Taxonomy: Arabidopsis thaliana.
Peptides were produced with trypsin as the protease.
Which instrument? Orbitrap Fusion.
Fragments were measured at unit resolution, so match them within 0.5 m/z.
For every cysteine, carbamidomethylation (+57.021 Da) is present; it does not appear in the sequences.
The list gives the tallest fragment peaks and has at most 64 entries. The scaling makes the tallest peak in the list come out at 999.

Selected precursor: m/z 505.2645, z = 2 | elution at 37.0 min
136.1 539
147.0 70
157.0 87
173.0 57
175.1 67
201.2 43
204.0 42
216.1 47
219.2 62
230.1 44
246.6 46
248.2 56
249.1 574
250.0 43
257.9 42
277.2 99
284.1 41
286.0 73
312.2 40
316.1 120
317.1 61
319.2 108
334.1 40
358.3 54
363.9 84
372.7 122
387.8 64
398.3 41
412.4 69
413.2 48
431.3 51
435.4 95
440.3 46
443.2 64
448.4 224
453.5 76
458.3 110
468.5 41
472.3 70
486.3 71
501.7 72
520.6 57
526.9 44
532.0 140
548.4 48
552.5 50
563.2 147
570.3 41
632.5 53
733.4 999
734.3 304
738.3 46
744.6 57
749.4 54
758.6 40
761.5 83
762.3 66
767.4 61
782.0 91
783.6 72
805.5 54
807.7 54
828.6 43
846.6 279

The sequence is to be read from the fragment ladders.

In neutral form, the 2+ precursor at m/z 505.2645 has a mass of 1008.514 Da.

y ions, from the C-terminus, starting at water plus a proton (19.018):
y1 147.0: +128.0 = K/Q
y2 248.2: +101.2 = T
y3 319.2: +71.0 = A
y4 448.4: +129.2 = E
y5 563.2: +114.8 = D
y7 733.4: +170.2 = a gap that may be A + V, or G + L/I (this step gives no order)
y8 846.6: +113.2 = L/I
Mass difference, last y ion to MH+: 162.9 = Y

From the N-terminus, the b series, with one proton (1.007) as its origin:
b2 277.2: +276.2 = a gap that may be E + F, or E + M(+15.99), or L/I + Y (this step gives no order)
b3 334.1: +56.9 = G

b 334.1 plus y 563.2 differs from the neutral mass plus two protons by 113.2 = L/I

Match: YLGLDEATK, calculated mass 1008.513 Da. Telling L from I or K from Q takes more than these masses.

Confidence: 99%
Peak identities: 147.0 = y1 | 248.2 = y2 | 249.1 = a2 | 277.2 = b2 | 316.1 = b3-H2O | 319.2 = y3 | 334.1 = b3 | 431.3 = y4-NH3 | 448.4 = y4 | 563.2 = y5 | 733.4 = y7 | 734.3 = y7 isotope | 846.6 = y8